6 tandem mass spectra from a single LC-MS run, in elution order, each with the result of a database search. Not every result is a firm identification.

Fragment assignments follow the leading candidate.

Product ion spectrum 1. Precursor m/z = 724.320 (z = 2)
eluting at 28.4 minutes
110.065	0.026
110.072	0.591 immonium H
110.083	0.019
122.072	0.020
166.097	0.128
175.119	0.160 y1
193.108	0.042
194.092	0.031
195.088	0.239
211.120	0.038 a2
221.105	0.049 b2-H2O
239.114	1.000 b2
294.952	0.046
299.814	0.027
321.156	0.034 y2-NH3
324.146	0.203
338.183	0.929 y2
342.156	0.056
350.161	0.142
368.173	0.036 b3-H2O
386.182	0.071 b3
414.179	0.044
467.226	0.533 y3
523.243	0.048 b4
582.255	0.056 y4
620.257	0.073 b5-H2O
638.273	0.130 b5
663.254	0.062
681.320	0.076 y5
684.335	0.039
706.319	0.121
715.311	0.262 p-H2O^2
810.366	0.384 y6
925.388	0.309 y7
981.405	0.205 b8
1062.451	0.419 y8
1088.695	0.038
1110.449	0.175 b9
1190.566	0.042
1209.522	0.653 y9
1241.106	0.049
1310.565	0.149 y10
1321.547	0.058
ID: HTFHDEVDEYR
Probability correct: 99%
Precursor neutral mass: 1446.625 Da | Order not fixed by the main ion series: none

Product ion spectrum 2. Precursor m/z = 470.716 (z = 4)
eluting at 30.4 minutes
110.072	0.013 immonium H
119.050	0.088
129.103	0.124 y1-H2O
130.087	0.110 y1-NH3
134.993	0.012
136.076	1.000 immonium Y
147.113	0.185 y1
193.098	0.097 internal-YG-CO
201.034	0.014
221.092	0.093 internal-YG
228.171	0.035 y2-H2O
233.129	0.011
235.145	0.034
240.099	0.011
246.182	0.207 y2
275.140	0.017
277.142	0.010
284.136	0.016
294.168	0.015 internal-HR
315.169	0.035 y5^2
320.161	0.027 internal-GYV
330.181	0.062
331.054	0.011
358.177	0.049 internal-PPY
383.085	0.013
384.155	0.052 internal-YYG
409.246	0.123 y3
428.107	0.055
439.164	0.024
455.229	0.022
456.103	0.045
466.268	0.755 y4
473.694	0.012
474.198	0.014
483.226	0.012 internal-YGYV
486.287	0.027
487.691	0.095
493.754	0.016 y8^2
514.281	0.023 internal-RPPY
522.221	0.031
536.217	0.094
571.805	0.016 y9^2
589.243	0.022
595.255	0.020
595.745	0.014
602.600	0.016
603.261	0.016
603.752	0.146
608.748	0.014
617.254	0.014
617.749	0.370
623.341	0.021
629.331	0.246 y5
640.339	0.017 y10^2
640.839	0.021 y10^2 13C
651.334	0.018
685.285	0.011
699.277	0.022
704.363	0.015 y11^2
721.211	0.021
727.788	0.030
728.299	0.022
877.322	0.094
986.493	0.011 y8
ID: [Carbamyl]-N[Deamidated]GPC[Carbamidomethyl]QHRPPYYGYVK
Probability correct: 90%
Precursor neutral mass: 1878.835 Da | Order not fixed by the main ion series: N1-C4, P8-Y10

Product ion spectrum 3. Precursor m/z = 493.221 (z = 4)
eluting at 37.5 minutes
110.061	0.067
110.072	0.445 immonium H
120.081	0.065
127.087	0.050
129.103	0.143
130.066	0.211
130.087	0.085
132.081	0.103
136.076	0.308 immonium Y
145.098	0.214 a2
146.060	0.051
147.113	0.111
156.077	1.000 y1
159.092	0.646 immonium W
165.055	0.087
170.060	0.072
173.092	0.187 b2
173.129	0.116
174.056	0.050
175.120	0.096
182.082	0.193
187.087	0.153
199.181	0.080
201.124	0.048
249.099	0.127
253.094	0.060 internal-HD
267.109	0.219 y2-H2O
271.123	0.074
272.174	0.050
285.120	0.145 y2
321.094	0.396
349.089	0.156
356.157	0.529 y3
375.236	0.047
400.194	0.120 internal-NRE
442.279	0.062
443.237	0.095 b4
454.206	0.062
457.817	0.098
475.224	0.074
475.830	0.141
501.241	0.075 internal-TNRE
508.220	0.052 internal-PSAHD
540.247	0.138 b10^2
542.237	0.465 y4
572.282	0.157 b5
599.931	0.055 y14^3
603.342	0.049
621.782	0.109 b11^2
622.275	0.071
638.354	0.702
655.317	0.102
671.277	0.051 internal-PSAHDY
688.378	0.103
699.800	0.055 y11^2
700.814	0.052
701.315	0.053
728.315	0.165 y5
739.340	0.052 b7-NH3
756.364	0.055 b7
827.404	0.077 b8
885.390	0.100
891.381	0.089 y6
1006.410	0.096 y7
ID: ATNREPSAHDYWWAEH
Probability correct: 99%
Precursor neutral mass: 1968.855 Da | Order not fixed by the main ion series: A1-T2, N3-R4, P6-S7

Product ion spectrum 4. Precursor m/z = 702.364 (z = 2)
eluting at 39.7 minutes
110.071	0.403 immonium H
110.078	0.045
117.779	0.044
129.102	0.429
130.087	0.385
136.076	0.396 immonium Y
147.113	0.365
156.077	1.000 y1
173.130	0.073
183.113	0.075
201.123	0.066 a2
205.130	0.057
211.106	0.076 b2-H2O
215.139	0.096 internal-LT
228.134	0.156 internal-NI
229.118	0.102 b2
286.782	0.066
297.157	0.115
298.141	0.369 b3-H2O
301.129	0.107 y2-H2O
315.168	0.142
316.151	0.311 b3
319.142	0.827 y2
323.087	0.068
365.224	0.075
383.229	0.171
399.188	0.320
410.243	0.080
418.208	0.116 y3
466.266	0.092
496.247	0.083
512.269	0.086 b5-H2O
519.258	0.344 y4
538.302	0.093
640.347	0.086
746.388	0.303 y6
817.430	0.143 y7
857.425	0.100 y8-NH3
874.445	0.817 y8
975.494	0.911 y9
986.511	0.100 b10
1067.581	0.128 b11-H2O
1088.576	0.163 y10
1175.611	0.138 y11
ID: IN[Deamidated]SLTGANITVYH
Probability correct: 95%
Precursor neutral mass: 1402.713 Da | Order not fixed by the main ion series: I1-N2, N8-I9

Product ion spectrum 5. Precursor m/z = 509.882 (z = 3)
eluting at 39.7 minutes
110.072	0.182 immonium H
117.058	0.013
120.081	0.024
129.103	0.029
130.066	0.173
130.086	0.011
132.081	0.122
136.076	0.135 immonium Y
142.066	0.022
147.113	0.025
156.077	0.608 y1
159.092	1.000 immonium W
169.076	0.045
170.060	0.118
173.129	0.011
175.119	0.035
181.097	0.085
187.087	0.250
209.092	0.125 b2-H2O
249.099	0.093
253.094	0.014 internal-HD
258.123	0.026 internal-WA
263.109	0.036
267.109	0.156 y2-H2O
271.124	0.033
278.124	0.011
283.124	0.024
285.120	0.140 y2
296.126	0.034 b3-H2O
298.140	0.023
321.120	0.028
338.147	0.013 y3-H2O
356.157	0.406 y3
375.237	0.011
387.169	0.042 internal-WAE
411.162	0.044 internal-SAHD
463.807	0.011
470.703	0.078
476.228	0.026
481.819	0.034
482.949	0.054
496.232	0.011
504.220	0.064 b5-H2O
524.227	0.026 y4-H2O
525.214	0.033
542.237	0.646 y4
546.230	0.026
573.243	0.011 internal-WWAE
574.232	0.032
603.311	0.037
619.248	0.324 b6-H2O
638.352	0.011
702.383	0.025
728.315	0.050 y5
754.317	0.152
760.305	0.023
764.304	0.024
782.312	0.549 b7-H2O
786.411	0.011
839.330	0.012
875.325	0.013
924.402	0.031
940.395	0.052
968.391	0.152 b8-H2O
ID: EPSAHDYWWAEH
Probability correct: 90%
Precursor neutral mass: 1526.624 Da | Order not fixed by the main ion series: E1-Y7

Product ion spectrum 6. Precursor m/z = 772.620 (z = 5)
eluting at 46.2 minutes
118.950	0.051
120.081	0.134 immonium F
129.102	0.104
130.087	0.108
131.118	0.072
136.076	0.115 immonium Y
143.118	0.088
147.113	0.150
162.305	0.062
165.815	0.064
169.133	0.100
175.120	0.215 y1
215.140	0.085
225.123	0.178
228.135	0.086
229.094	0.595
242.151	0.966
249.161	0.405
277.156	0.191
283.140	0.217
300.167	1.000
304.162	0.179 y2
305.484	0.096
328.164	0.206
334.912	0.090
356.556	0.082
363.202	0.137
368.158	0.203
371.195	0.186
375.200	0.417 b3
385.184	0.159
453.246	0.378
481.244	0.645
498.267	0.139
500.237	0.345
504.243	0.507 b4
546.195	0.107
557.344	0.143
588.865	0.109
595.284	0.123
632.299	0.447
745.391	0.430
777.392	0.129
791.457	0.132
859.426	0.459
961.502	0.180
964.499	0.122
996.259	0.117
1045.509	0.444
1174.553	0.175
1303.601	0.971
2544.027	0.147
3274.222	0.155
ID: LFNEKIREQIKKYRRHFLRFC[Carbamidomethyl]HNNKKAQ[Deamidated]R
Probability correct: 50%
Not ruled out: GGNVGINSFGFGGSNVHIILRPNTQPPPAPAPHATLPR via the M+1 peak 15%
Different peptides fit this precursor.
Precursor neutral mass: 3858.064 Da

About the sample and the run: The biological source of the sample is Homo sapiens. Fragmentation = HCD.